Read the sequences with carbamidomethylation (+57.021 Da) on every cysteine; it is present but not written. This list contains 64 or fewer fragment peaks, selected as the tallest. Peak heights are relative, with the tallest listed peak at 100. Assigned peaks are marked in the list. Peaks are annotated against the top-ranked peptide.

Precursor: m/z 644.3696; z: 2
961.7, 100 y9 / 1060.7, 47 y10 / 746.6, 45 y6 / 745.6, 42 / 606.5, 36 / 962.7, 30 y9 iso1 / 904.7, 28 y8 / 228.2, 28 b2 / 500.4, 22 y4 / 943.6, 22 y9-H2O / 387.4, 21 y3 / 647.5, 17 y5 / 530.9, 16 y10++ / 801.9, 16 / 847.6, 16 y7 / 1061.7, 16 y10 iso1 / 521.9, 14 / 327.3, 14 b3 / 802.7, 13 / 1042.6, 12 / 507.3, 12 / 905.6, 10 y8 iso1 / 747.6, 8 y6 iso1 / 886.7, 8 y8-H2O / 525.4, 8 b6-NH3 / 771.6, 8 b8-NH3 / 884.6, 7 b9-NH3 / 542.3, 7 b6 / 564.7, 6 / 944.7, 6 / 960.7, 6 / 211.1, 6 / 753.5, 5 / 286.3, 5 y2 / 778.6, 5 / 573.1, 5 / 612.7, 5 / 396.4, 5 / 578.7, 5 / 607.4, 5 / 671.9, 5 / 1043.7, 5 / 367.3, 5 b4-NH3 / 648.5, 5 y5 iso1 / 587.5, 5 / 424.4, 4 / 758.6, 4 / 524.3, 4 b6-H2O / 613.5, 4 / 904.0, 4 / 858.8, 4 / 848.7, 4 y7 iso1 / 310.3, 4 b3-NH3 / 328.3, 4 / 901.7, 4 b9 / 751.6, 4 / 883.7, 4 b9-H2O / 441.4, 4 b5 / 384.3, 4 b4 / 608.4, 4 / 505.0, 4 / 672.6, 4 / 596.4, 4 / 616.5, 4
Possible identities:
1. LNVGGTVFLTTR[Label:13C(6)15N(4)], probability 99%
Modifications: a heavy SILAC label on R12; Calculated monoisotopic mass: 1286.7222 Da; Precursor error: +1.9 ppm; Bond coverage: 9 of 11; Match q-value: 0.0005; Source protein: Potassium channel tetramerisation domain containing 17 (Kctd17, E0CYQ0); Organism: Mus musculus; Precursor neutral mass: 1286.725 Da; Order not shown by the fragments: L1-N2, T11-R12

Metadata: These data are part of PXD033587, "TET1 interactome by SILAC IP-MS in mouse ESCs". Sampled organism(s): Mus musculus. The study asks whether TET1 has catalytic activity-independent functions at bivalent genes in mouse embryonic stem cells by mapping its protein interactome. FLAG-tagged TET1 immunoprecipitates were compared with empty-vector immunoprecipitates by SILAC, in two label-swapped biological replicates. Protein cleavage by trypsin. Mass spectrometer: LTQ Orbitrap Velos. Fragmentation method: CID. The fragment scans are low resolution (about ±0.5 m/z).